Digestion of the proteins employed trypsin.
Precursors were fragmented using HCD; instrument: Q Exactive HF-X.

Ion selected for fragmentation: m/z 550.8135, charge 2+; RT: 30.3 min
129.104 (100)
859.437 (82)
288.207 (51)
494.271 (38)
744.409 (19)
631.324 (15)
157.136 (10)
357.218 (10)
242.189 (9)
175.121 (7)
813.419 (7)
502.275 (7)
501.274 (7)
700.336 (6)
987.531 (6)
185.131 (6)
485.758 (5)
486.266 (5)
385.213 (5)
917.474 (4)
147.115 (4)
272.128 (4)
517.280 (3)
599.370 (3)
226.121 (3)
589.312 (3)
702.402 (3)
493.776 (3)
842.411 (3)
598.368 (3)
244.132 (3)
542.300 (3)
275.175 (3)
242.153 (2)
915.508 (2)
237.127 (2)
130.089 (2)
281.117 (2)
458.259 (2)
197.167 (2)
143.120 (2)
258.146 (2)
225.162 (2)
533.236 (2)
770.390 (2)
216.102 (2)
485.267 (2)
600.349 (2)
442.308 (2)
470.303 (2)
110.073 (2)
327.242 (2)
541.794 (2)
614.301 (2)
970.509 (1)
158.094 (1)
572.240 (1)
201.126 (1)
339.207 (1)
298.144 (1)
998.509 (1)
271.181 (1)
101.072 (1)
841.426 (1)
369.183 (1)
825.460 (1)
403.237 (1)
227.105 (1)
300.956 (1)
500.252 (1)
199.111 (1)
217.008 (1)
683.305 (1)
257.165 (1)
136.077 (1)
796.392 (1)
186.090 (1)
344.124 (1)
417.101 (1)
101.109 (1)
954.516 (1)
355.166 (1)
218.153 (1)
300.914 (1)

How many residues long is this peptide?
9 amino acid residues.

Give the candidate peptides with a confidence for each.
1. IKDINNDLR (prob. 99%)

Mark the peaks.
175.121 is y1, 288.207 is y2, 403.237 is y3, 517.280 is y4, 631.324 is y5, 744.409 is y6, 859.437 is y7, 987.531 is y8, 494.271 is y8²⁺, 242.189 is b2, 357.218 is b3, 470.303 is b4, 813.419 is b7, 158.094 is y1-NH3, 271.181 is y2-NH3, 500.252 is y4-NH3, 614.301 is y5-NH3, 841.426 is y7-H2O, 842.411 is y7-NH3, 970.509 is y8-NH3, 485.267 is y8-H2O²⁺, 485.758 is y8-NH3²⁺, 225.162 is b2-NH3, 339.207 is b3-H2O, 796.392 is b7-NH3, 442.308 is a4, 542.300 is precursor-NH3²⁺, 244.132 is internal KD, 344.124 is internal NND, 101.109 is K immonium